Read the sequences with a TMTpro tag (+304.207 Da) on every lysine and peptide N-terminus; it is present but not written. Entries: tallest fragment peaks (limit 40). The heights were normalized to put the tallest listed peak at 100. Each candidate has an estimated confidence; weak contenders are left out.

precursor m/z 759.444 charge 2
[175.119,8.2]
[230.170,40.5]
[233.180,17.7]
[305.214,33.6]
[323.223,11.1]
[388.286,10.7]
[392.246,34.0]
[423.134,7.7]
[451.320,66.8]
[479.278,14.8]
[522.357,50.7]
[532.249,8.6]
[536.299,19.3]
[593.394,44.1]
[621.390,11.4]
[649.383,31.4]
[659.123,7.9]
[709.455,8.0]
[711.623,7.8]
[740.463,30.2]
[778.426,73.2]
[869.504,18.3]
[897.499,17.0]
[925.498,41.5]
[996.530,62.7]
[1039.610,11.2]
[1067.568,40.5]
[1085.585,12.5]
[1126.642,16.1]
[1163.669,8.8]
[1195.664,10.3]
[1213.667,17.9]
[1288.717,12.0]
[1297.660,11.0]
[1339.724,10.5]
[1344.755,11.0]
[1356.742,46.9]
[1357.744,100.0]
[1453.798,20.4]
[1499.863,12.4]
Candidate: SSGLEFAAK
How sure: 99%
Other contenders: none
Modified residues: only the fixed ones; Chemical formula: C56[13C]14H114N12[15N]4O20; Monoisotopic mass: 1516.8746 Da; Intensity explained: 61%; From protein: Striated muscle-specific serine/threonine-protein kinase (Speg, Q62407); Position in protein: 1627-1635; Organism: Mus musculus; Neutral mass: 1516.873 Da; Order taken from the database: none
Peak identities: tag ion 305.21, b1 392.25, y1 451.32, b2 479.28, y2 522.36, b3 536.30, y3 593.39, a4 621.39, b4 649.38, y4 740.46, b5 778.43, y5 869.50, a6 897.50, b6 925.50, b7 996.53, y7 1039.61, b8 1067.57, y8 1126.64

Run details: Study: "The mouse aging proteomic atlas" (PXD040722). Sample source (organism): Mus musculus. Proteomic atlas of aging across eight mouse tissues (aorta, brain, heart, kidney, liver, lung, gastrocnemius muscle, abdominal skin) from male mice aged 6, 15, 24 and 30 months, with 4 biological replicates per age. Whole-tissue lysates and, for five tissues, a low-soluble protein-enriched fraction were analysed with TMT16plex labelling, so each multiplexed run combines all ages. Sample details: strain: C57BL/6J; genotype: wild type; mixed in run: ages 6, 15, 24 and 30 months. Digest: trypsin. Acquired on Orbitrap Fusion Lumos.